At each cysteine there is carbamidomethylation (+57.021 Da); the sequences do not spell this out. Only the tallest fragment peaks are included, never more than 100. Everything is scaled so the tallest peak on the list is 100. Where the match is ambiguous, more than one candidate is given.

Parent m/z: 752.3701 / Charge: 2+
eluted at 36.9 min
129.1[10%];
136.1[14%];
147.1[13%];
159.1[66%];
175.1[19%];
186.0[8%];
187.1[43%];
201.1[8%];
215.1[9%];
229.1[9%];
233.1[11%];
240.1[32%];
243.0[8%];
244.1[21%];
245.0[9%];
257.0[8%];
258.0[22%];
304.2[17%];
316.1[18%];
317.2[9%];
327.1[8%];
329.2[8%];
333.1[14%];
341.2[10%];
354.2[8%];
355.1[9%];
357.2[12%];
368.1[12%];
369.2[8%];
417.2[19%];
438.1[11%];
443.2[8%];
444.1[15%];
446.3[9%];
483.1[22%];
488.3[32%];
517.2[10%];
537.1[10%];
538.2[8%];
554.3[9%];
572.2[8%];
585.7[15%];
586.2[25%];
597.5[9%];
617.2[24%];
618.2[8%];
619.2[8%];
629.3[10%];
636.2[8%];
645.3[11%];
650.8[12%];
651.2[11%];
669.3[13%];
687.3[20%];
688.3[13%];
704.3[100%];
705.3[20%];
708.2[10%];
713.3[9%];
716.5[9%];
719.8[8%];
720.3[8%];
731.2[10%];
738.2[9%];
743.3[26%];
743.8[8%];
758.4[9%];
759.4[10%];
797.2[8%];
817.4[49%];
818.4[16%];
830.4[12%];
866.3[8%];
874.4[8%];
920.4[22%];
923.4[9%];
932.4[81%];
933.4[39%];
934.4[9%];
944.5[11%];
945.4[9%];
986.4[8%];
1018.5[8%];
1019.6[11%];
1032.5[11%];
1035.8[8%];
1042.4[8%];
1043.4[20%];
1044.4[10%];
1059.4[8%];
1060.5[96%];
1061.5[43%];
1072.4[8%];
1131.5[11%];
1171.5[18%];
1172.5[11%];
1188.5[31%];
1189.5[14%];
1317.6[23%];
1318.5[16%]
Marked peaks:
  159.1 a2+
  175.1 y1+
  187.1 b2+
  304.2 y2+
  316.1 b3+
  417.2 y3+
  444.1 b4+
  488.3 y4+
  572.2 b5+
  617.2 y5+
  618.2 y5+ iso1
  669.3 b6-H2O+
  687.3 b6+ or y6-NH3+
  704.3 y6+
  705.3 y6+ iso1
  743.3 precursor-H2O++
  817.4 y7+
  818.4 y7+ iso1
  932.4 y8+
  933.4 y8+ iso1
  1042.4 y9-H2O+
  1043.4 y9-NH3+
  1044.4 y9-NH3+ iso1
  1060.5 y9+
  1061.5 y9+ iso1
  1171.5 y10-NH3+
  1172.5 y10-NH3+ iso1
  1188.5 y10+
  1189.5 y10+ iso1
  1317.6 y11+
  1318.5 y11+ iso1
Interpretation: SVEQQDLSEAIER (99%)
Formula: C61H102N18O26 | Error: +2.9 ppm | Cleavages seen: 11 of 12 | Precursor neutral mass: 1502.726 Da | Order taken from the database: S1-V2

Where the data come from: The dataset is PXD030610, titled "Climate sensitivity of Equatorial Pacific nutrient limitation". Experimental condition: organism: marine plankton community; material: filtered near-surface seawater particles. The digestion used trypsin. Instrument of acquisition: Orbitrap Fusion. Low-resolution MS/MS; allow 0.5 m/z on fragment masses.